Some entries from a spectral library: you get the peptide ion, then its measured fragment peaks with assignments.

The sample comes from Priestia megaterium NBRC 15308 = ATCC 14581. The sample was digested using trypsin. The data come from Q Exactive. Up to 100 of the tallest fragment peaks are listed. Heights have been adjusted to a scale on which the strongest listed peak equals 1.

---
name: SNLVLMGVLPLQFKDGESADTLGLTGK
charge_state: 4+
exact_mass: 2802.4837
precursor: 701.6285
masses: [197.128,200.139,202.082,204.134,211.144,213.160,215.140,217.137,226.118,228.134,228.171,242.149,244.130,245.131,270.147,272.161,276.170,287.171,288.138,297.155,302.152,305.182,315.166,327.203,339.202,351.203,356.200,369.213,373.227,379.197,396.224,397.206,400.255,401.222,414.234,418.265,428.246,457.277,468.281,471.256,475.287,486.200,486.266,492.280,502.227,510.293,527.319,554.307,577.788,585.269,588.372,614.370,640.342,641.335,658.355,670.358,680.342,689.420,696.354,697.365,698.358,711.380,715.380,729.393,737.439,769.421,779.409,786.437,797.426,804.448,805.435,814.447,826.408,850.359,861.966,875.480,906.315,915.462,939.995,962.521,967.525,1073.538,1130.574,1148.572,1188.553,1245.598,1263.608,1267.648,1289.630,1391.699,1508.781,1520.749,1538.766,1538.778,1631.805,1648.818,1793.958,1858.958,1876.958,1990.040]
heights: [0.04,0.04,1.00,0.30,0.28,0.14,0.08,0.11,0.04,0.06,0.04,0.11,0.04,0.10,0.10,0.06,0.09,0.13,0.25,0.08,0.09,0.60,0.66,0.07,0.61,0.06,0.11,0.26,0.11,0.07,0.10,0.10,0.04,0.12,0.12,0.11,0.04,0.13,0.09,0.05,0.94,0.05,0.14,0.05,0.08,0.07,0.05,0.05,0.05,0.06,0.36,0.11,0.04,0.06,0.07,0.05,0.09,0.48,0.07,0.08,0.16,0.05,0.17,0.06,0.04,0.05,0.07,0.11,0.14,0.25,0.20,0.11,0.04,0.05,0.04,0.11,0.07,0.10,0.05,0.21,0.04,0.06,0.07,0.23,0.12,0.08,0.26,0.08,0.04,0.07,0.15,0.04,0.10,0.09,0.09,0.25,0.09,0.07,0.28,0.05]
label: ["TL-H2O internal","NL-CO internal","b2","y2","LP internal","LV internal","TL internal","LM-CO internal",null,"NL internal",null,"LQ internal","KD internal","LM internal",null,"TLG internal","FK internal","a3","MGV internal","b3-H2O","LMG internal","y3","b3","NLV internal","PLQ internal",null,null,null,null,null,"b4-H2O","b4-NH3","y4-H2O","VLMG internal","b4","y4",null,"y5-H2O",null,null,"y5",null,null,null,null,"b5-NH3","b5",null,null,null,"y6","PLQFK internal","b6-H2O","b6-NH3","b6",null,null,"y7","y14++","precursor-NH3++++","b7-NH3",null,"b7","PLQFKD internal",null,null,null,"y8-H2O","y23+++","y8",null,"b8",null,null,null,"y9",null,null,null,"y10",null,"y11-H2O","y12-H2O","y12",null,"y13-H2O","y13",null,null,"y14",null,"y15-H2O","y15",null,null,"y16-H2O",null,"y18-H2O","y18","y19"]
Confidence: confident, 99%

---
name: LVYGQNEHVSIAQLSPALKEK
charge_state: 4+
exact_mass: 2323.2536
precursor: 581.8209
masses: [169.097,171.076,173.128,175.119,183.077,183.113,185.092,185.165,193.097,196.144,197.129,199.180,200.103,201.123,213.087,213.160,214.157,217.134,221.092,222.123,224.139,225.122,234.145,235.145,237.134,238.119,240.134,242.149,242.186,245.128,250.121,256.129,258.145,276.155,282.180,311.172,312.156,334.212,341.218,353.218,360.156,369.213,371.229,376.219,381.153,386.239,404.250,410.277,413.187,442.267,449.693,480.229,484.223,505.737,517.335,521.309,539.320,557.328,572.825,585.272,588.371,626.350,665.300,667.414,672.301,685.424,712.269,712.433,729.295,740.853,752.338,772.455,800.363,803.342,808.417,811.336,828.362,836.393,847.403,865.412,879.416,885.537,897.379,915.393,918.366,921.500,936.440,996.576,1000.480,1010.474,1015.423,1016.439,1028.483,1064.516,1081.500,1084.641,1099.516,1116.542,1227.572,1284.745]
heights: [0.17,0.03,0.07,0.03,0.03,0.03,0.12,1.00,0.03,0.05,0.05,0.06,0.11,0.07,0.17,0.21,0.05,0.05,0.04,0.02,0.03,0.03,0.03,0.06,0.05,0.04,0.11,0.04,0.11,0.03,0.07,0.13,0.11,0.10,0.19,0.03,0.03,0.03,0.03,0.03,0.03,0.07,0.07,0.06,0.03,0.08,0.17,0.13,0.08,0.05,0.03,0.03,0.05,0.03,0.16,0.14,0.06,0.03,0.06,0.05,0.10,0.05,0.08,0.03,0.13,0.93,0.03,0.02,0.11,0.02,0.05,0.37,0.03,0.20,0.04,0.03,0.17,0.03,0.04,0.05,0.03,0.18,0.12,0.11,0.25,0.06,0.10,0.06,0.08,0.10,0.20,0.04,0.14,0.06,0.05,0.04,0.21,0.05,0.06,0.03]
label: [null,null,null,null,null,null,null,"a2",null,null,null,null,null,null,null,"b2",null,null,null,null,null,null,null,null,null,"SPA-H2O internal",null,null,null,null,null,"SPA internal","y2-H2O","y2","PAL internal",null,null,"y6-H2O++",null,"LKE-H2O internal",null,"LSPA internal","LKE internal","b3","NEH internal","y3-H2O","y3","PALK internal",null,"ALKE internal",null,null,null,null,"y4",null,"PALKE internal",null,null,null,"y5",null,null,"y6-H2O",null,"y6",null,null,null,null,null,"y7",null,null,null,null,null,null,null,null,null,"y8",null,null,null,null,null,"y9-NH3",null,null,null,null,null,null,null,"y10",null,null,null,"y12"]
Confidence: confident, 99%

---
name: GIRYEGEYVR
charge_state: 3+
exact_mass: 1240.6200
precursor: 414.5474
masses: [86.097,91.055,96.045,102.055,107.049,112.087,113.071,114.103,115.087,116.071,119.049,124.040,129.103,130.050,130.098,136.076,140.082,141.066,142.098,143.118,147.044,157.108,158.092,159.076,164.110,169.061,170.045,171.113,175.119,185.103,187.071,197.116,202.086,209.128,215.113,215.138,219.129,227.139,231.645,233.129,235.144,247.107,253.166,257.160,263.138,265.117,270.193,274.187,275.150,292.177,320.171,328.218,337.199,344.975,350.135,384.234,393.224,402.211,420.223,421.219,437.249,449.213,450.280,462.281,490.275,495.268,505.253,506.235,507.304,523.263,527.259,548.281,556.288,566.292,588.277,591.324,605.305,607.282,618.255,619.321,623.313,635.277,648.344,658.332,676.340,734.338,777.386,780.331,798.343,805.377,851.397,869.408,1035.493,1054.501,1071.521]
heights: [0.34,0.07,0.03,0.20,0.02,0.16,0.01,0.02,0.10,0.05,0.08,0.04,0.01,0.06,0.02,1.00,0.02,0.09,0.06,0.56,0.03,0.09,0.10,0.06,0.02,0.04,0.06,0.04,0.62,0.04,0.07,0.02,0.02,0.02,0.01,0.01,0.02,0.03,0.02,0.01,0.14,0.03,0.04,0.08,0.04,0.04,0.02,0.34,0.06,0.06,0.07,0.02,0.10,0.03,0.02,0.02,0.06,0.06,0.04,0.08,0.64,0.07,0.02,0.04,0.04,0.03,0.01,0.04,0.01,0.01,0.05,0.08,0.02,0.05,0.06,0.11,0.04,0.01,0.02,0.07,0.15,0.04,0.02,0.01,0.08,0.03,0.02,0.01,0.03,0.02,0.01,0.01,0.05,0.07,0.13]
label: ["Imm-L/I",null,null,"Imm-E",null,"Imm-R-NH3",null,null,null,null,null,null,null,null,null,"Imm-Y",null,null,null,"a2",null,"y1-H2O","y1-NH3","EG-CO internal","b3++","EG-H2O internal",null,"b2","y1",null,"EG internal",null,null,null,null,null,"y3++",null,null,null,"YV-CO internal",null,null,"y2-NH3","YV internal",null,"IR internal","y2",null,"RY-CO internal","RY internal",null,null,null,"YEG internal",null,null,null,"y3-NH3",null,"y3","RYE internal",null,"a4","b4",null,null,"RYEG internal",null,null,"y8-H2O++","y4-H2O",null,"y4",null,"a5","y5-H2O",null,null,"b5","y5",null,"a6","b6-H2O","b6","y6-H2O","a7",null,null,"b7",null,null,null,"y8-NH3","y8"]
Confidence: confident, 99%

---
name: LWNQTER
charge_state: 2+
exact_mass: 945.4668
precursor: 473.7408
masses: [67.248,69.070,70.066,72.081,74.061,84.045,84.081,86.097,87.056,91.055,101.071,102.055,110.072,112.087,113.071,113.107,114.092,115.087,116.071,119.049,120.081,129.066,129.102,130.065,130.086,131.081,132.081,136.076,141.066,141.102,143.118,147.112,157.133,158.093,159.077,159.091,159.112,168.065,170.060,170.092,171.113,173.091,173.128,175.119,183.112,183.150,185.128,185.164,187.071,187.086,187.107,195.077,197.129,198.087,201.123,203.102,204.134,211.107,211.144,213.087,215.138,216.098,226.119,227.154,231.097,243.108,244.165,249.123,255.149,258.144,271.176,272.175,281.124,287.136,288.202,299.135,300.170,303.192,327.129,345.224,373.219,375.235,391.659,405.207,456.255,457.239,504.277,533.266,570.339,603.348,630.281,647.309,732.383]
heights: [0.06,0.01,0.12,0.10,0.05,0.08,0.29,1.00,0.07,0.01,0.03,0.06,0.05,0.02,0.02,0.08,0.02,0.03,0.02,0.01,0.06,0.02,0.44,0.04,0.06,0.02,0.11,0.15,0.02,0.61,0.02,0.06,0.12,0.06,0.03,0.13,0.15,0.01,0.05,0.04,0.01,0.01,0.01,0.30,0.01,0.02,0.05,0.01,0.01,0.21,0.02,0.01,0.03,0.06,0.02,0.03,0.01,0.01,0.02,0.03,0.01,0.03,0.02,0.04,0.02,0.02,0.02,0.01,0.02,0.02,0.02,0.21,0.02,0.02,0.02,0.01,0.05,0.02,0.03,0.10,0.01,0.06,0.02,0.04,0.05,0.02,0.07,0.02,0.01,0.05,0.02,0.12,0.01]
label: [null,null,null,null,"Imm-T","Imm-E-H2O",null,"Imm-L/I","Imm-N",null,"Imm-Q","Imm-E",null,"Imm-R-NH3",null,null,null,null,null,null,null,null,null,null,null,null,null,null,null,null,null,null,null,"y1-NH3",null,"Imm-W",null,null,null,null,null,null,null,"y1",null,null,null,null,null,null,null,null,null,null,null,null,null,null,null,null,null,null,null,null,null,null,null,null,null,null,null,"a2",null,"y2-NH3",null,null,"b2",null,null,null,null,null,null,"y3",null,null,null,"y4",null,null,"y5-NH3","y5",null]
Confidence: probable, 90%